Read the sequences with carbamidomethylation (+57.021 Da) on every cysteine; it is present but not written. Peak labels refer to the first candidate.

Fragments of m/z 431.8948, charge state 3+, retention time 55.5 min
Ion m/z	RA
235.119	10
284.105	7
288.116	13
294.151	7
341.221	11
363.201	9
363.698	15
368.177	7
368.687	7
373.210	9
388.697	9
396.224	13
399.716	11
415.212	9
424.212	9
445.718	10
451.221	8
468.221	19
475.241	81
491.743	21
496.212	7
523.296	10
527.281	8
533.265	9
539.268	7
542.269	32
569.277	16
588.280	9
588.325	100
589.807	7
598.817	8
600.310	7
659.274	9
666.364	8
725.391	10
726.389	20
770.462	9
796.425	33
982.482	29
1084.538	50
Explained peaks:
mz,ion
288.116,int(TGE)
363.201,y5²⁺
475.241,y3
491.743,y8²⁺
533.265,y9-H2O²⁺
542.269,y9²⁺
588.325,y4
589.807,y10-H2O²⁺
598.817,y10²⁺
725.391,y5
796.425,y6
982.482,b9
First choice: PITGEAHLYHR (confidence 0.99)
PTMs: none | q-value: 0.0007 | Neutral mass: 1292.663 Da | Cleavage: one end was not made by the enzyme

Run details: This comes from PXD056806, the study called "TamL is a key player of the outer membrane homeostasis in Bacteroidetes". Biological source: Flavobacterium johnsoniae. Recorded for this sample: medium: CYE medium. The proteins were cleaved with trypsin. MS/MS acquired on timsTOF Pro.